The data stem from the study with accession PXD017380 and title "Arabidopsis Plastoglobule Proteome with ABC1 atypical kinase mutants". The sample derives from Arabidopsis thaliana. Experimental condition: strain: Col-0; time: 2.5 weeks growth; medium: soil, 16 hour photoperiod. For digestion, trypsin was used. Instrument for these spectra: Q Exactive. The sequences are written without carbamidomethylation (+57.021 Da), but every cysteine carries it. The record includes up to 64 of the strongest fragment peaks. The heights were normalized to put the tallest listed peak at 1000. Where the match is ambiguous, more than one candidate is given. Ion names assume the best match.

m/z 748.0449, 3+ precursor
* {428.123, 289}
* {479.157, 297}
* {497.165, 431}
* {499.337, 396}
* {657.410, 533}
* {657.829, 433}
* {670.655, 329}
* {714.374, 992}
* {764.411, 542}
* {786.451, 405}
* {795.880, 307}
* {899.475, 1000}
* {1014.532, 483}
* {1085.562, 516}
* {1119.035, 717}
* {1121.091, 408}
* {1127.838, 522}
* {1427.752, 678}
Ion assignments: 499.337 [y4] | 657.410 [y6] | 786.451 [y7] | 1014.532 [y9] | 1085.562 [y10] | 657.829 [y12^2] | 714.374 [y13^2] | 899.475 [y17^2]
Match: QDNSSALVLNDANNESAPVKR [90%]
Formula: C91H152N30O36; Calculated mass: 2241.0986 Da; Precursor mass error: +6.4 ppm; Bond coverage: 8 of 20; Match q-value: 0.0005; Neutral mass: 2241.113 Da